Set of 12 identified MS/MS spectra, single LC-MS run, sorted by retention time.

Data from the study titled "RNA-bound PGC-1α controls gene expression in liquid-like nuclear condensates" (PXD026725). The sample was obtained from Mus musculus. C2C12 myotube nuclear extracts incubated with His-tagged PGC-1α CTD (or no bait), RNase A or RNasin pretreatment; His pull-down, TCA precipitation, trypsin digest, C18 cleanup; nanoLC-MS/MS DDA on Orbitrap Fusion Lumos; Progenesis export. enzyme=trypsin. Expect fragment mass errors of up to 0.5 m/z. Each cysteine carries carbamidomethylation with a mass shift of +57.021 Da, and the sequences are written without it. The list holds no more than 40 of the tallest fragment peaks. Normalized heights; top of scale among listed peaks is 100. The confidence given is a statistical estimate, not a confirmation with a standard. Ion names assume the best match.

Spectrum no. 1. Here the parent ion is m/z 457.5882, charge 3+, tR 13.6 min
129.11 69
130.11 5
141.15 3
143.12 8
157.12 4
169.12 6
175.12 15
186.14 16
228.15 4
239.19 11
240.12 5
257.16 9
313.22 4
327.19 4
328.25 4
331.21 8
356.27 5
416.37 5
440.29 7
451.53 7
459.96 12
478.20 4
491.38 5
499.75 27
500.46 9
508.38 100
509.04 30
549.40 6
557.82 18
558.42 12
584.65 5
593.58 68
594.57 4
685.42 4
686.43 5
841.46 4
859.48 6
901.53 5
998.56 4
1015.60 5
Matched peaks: 175.12 y1 +R; 459.96 y8^2; 509.04 y9^2 +V; 557.82 y10^2 +P; 257.16 b2 +KQ; 129.11 b2^2; 157.12 y1-H2O; 313.22 y2-H2O; 901.53 y8-NH3; 500.46 y9-H2O^2; 239.19 b2-H2O; 331.21 y2 or y6^2
Interpretation: KQPVQETTAGRR
Estimated confidence: highly likely, 90%
Modified residues: none | Molecular formula: C56H99N21O19 | Calculated mass: 1369.7426 Da | Measured neutral mass: 1369.743 Da | Residues whose order the peaks leave open: K1-Q2, Q5-R11

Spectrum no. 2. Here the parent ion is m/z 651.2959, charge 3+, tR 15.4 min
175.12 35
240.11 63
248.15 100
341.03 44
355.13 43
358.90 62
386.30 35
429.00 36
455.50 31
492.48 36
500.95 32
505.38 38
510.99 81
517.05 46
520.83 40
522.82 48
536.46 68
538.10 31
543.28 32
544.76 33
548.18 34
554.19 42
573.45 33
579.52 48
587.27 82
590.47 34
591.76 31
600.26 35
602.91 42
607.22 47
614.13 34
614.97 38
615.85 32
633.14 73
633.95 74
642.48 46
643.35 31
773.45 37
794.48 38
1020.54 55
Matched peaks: 248.15 y2 +TK; 794.48 y7; 1020.54 y9 +PE; 510.99 y9^2; 341.03 y9^3; 386.30 b3 +EKQ; 579.52 y5 or b10^2
Interpretation: EKQSEDTNPESKESDTK
Estimated confidence: highly likely, 90%
Modified residues: none | Molecular formula: C77H126N22O37 | Calculated mass: 1950.8654 Da | Measured neutral mass: 1950.866 Da | Residues whose order the peaks leave open: E1-Q3, S4-N8, P9-E10, S11-D15, T16-K17

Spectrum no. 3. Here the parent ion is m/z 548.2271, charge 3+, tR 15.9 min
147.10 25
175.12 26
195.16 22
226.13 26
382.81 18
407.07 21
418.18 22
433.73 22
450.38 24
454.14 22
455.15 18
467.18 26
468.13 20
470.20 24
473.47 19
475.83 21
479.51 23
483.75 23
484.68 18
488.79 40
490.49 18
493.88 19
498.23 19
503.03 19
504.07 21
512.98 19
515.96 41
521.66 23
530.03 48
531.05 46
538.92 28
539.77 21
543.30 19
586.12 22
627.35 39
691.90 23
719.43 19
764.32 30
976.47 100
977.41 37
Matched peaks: 175.12 y1 +R; 467.18 y3 +YE; 627.35 y4 +C; 976.47 y7 +PDH; 488.79 y7^2; 586.12 y9^2 +GH; 530.03 b5; 490.49 b12^3; 226.13 b2-H2O; 382.81 b7^2 or y5^2; 764.32 y5 or b7; 977.41 y7 13C
Interpretation: ENQTGHPDHCYER
Estimated confidence: almost certain, 99%
Modified residues: only the fixed ones | Molecular formula: C66H95N23O25S | Calculated mass: 1641.6590 Da | Measured neutral mass: 1641.659 Da | Residues whose order the peaks leave open: E1-T4, P7-H9, Y11-E12

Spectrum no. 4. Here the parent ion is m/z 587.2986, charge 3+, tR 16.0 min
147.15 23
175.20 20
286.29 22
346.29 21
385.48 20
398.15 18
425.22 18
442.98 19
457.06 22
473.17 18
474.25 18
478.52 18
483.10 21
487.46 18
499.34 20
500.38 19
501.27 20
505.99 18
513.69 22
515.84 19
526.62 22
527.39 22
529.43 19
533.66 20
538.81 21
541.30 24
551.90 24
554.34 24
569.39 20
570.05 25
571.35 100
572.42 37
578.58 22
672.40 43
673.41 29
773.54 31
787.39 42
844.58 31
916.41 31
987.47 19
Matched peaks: 147.15 y1 +K; 346.29 y3 +AK; 474.25 y4 +Q; 571.35 y5 +P; 286.29 y5^2; 773.54 y7 +TT; 844.58 y8 +A; 487.46 y9^2 +E; 787.39 b7; 916.41 b8 +E; 987.47 b9 +A; 554.34 y5-NH3; 538.81 b15^3 or y15-H2O^3; 672.40 y6 or b6; 572.42 y5 13C
Interpretation: KQNETADEATTPQAKK
Estimated confidence: almost certain, 99%
Modified residues: none | Molecular formula: C72H122N22O29 | Calculated mass: 1758.8748 Da | Measured neutral mass: 1758.874 Da | Residues whose order the peaks leave open: K1-D7, A14-K15

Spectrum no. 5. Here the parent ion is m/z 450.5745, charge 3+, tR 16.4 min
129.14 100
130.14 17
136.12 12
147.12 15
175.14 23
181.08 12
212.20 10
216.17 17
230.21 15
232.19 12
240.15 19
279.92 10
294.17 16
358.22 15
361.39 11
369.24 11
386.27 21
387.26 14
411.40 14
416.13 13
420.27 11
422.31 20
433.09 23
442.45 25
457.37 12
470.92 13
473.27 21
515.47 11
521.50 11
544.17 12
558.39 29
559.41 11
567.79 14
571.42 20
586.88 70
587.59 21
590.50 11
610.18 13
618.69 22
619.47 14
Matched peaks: 147.12 y1 +K; 294.17 y2 +M(ox); 422.31 y3 +K; 567.79 y9^2; 216.17 b2 +SQ; 473.27 b4 +KE; 129.14 y1-H2O
Interpretation: SQKEINEVKM(ox)K
Estimated confidence: almost certain, 99%
Modified residues: oxidation on M10 | Molecular formula: C56H100N16O20S | Calculated mass: 1348.7021 Da | Measured neutral mass: 1348.702 Da | Residues whose order the peaks leave open: S1-Q2, K3-E4, I5-V8

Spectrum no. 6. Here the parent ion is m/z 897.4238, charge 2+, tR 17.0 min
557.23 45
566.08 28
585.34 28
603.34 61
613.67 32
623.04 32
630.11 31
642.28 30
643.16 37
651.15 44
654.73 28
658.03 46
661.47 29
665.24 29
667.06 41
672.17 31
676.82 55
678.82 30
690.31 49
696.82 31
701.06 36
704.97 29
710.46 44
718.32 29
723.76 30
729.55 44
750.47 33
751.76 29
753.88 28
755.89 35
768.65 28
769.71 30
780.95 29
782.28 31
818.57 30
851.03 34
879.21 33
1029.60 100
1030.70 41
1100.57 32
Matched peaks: 603.34 y7; 690.31 y8 +S; 818.57 y9 +K; 1029.60 y11 +PN; 1100.57 y12 +A; 566.08 b7; 585.34 y7-H2O; 1030.70 y11 13C
Interpretation: GGYGGSSQAPNKSTGSGPGK
Estimated confidence: highly likely, 90%
Modified residues: none | Molecular formula: C73H116N24O29 | Calculated mass: 1792.8340 Da | Measured neutral mass: 1792.833 Da | Residues whose order the peaks leave open: G1-S7, P10-N11, T14-K20

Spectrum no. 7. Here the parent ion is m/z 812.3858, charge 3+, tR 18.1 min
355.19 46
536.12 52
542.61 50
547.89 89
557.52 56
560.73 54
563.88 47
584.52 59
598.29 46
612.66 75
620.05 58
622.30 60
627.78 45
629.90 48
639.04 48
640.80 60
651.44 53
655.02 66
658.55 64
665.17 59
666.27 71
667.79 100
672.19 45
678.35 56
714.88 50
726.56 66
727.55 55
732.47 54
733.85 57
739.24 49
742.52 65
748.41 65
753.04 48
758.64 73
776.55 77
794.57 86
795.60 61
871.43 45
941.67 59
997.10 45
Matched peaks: 726.56 y6; 941.67 y9 +ASG; 557.52 y17^3; 997.10 y20^2 +GHE; 547.89 b11^2
Interpretation: NQEAGHEAAGEEAAEASGPPEKKK
Estimated confidence: highly likely, 90%
Modified residues: none | Molecular formula: C100H159N31O40 | Calculated mass: 2434.1361 Da | Measured neutral mass: 2434.136 Da | Residues whose order the peaks leave open: N1-A4, G5-E7, A8-E11, E12-E15, A16-G18, P19-K24

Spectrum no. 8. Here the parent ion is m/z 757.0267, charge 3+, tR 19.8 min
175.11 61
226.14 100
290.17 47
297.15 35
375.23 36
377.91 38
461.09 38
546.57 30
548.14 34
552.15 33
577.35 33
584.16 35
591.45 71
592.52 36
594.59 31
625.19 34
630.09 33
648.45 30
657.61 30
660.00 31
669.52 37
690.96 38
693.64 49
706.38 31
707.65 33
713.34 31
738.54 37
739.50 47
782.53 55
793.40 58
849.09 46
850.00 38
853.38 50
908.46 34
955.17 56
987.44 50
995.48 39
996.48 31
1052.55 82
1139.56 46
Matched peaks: 375.23 y3 +VEK; 591.45 y5 +SE; 706.38 y6 +D; 793.40 y7 +S; 908.46 y8 +D; 995.48 y9 +S; 1052.55 y10 +G; 1139.56 y11 +S; 657.61 y13^2 +SS; 226.14 b2 +PK; 377.91 b11^3; 782.53 b7 or b16^2; 592.52 y5 13C
Interpretation: PKSKELVSSSSSGSDSDSEVEK
Estimated confidence: almost certain, 99%
Modified residues: none | Molecular formula: C91H153N25O42 | Calculated mass: 2268.0605 Da | Measured neutral mass: 2268.058 Da | Residues whose order the peaks leave open: P1-K2, S3-S9, S18-E19, V20-K22

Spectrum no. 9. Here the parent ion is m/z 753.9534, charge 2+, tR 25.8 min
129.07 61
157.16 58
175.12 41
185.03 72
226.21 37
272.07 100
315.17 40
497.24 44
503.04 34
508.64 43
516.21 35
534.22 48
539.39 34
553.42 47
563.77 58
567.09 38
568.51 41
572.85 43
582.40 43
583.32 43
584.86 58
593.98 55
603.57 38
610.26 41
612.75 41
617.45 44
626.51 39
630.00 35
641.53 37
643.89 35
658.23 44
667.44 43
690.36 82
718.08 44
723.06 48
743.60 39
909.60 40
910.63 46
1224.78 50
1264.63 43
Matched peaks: 315.17 y3 +PAK; 743.60 y8; 563.77 y12^2; 185.03 b2 +AL; 129.07 y1-H2O; 157.16 a2
Interpretation: ALVPTPGKKGAATPAK
Estimated confidence: highly likely, 90%
Modified residues: none | Molecular formula: C68H119N19O19 | Calculated mass: 1505.8930 Da | Measured neutral mass: 1505.892 Da | Residues whose order the peaks leave open: A1-L2, V3-P4, T5-K8, K9-T13, P14-K16

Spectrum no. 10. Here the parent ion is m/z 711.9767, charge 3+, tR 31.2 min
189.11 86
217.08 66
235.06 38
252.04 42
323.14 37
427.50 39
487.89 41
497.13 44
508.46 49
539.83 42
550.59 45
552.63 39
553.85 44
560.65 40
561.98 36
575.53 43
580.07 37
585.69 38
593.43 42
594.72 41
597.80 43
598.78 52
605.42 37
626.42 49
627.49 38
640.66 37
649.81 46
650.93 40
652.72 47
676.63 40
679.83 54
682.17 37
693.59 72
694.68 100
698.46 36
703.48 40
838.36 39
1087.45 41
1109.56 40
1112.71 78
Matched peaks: 652.72 y5; 1112.71 y9; 649.81 y11^2 +SV; 693.59 y12^2 +S; 217.08 b2 +SE; 698.46 b13^2; 189.11 a2
Interpretation: SEDEAGCSSVDEESYKTLK
Estimated confidence: highly likely, 90%
Modified residues: only the fixed ones | Molecular formula: C86H136N22O39S | Calculated mass: 2132.9056 Da | Measured neutral mass: 2132.908 Da | Residues whose order the peaks leave open: S1-E2, D3-C7, S9-V10, D11-E13, Y15-K19

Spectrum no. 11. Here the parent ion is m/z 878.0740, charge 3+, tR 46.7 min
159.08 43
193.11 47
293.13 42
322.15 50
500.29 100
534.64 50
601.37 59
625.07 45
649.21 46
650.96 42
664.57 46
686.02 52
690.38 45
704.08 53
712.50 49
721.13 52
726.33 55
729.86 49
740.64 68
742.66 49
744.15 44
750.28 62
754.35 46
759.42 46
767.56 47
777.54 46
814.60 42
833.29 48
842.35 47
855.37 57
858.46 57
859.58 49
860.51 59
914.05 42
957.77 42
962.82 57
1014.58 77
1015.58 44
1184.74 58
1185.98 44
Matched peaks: 500.29 y4; 601.37 y5 +T; 858.46 y7 +KE; 1014.58 y9 +GV; 1184.74 y11 +GL; 686.02 y13^2 +GE; 742.66 y14^2 +L; 159.08 b2 +TG; 322.15 b3 +Y; 855.37 b8-H2O; 1015.58 y9 13C
Interpretation: TGYESGDYEM(ox)LGEGLGVKETPQQK
Estimated confidence: highly likely, 90%
Modified residues: oxidation on M10 | Molecular formula: C112H174N28O43S | Calculated mass: 2631.2010 Da | Measured neutral mass: 2631.200 Da | Residues whose order the peaks leave open: T1-G2, E4-M10, G12-E13, G14-L15, G16-V17, K18-E19, P21-K24

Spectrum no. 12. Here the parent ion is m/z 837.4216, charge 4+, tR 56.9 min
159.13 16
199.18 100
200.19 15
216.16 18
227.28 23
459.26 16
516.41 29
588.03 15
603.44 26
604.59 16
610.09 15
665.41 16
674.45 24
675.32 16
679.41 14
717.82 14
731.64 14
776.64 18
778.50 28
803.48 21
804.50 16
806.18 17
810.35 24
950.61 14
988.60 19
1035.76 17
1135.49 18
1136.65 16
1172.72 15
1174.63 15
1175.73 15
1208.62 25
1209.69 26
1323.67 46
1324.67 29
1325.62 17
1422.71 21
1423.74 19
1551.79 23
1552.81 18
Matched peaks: 459.26 y4; 516.41 y5 +G; 603.44 y6 +S; 674.45 y7 +A; 803.48 y8 +E; 950.61 y9 +F; 1208.62 y12 +GSN; 1323.67 y13 +D; 1422.71 y14 +V; 1551.79 y15 +E; 776.64 y15^2; 227.28 b2 +LI; 679.41 b7-H2O; 778.50 b8-H2O; 199.18 a2; 1324.67 y13 13C; 1423.74 y14 13C; 1552.81 y15 13C
Interpretation: LISQTGPVHAPIFTM(ox)SVEVDGSNFEASGPSKK
Estimated confidence: highly likely, 90%
Modified residues: oxidation on M15 | Molecular formula: C147H232N38O49S | Calculated mass: 3345.6551 Da | Measured neutral mass: 3345.657 Da | Residues whose order the peaks leave open: S3-V17, G21-N23, P29-K32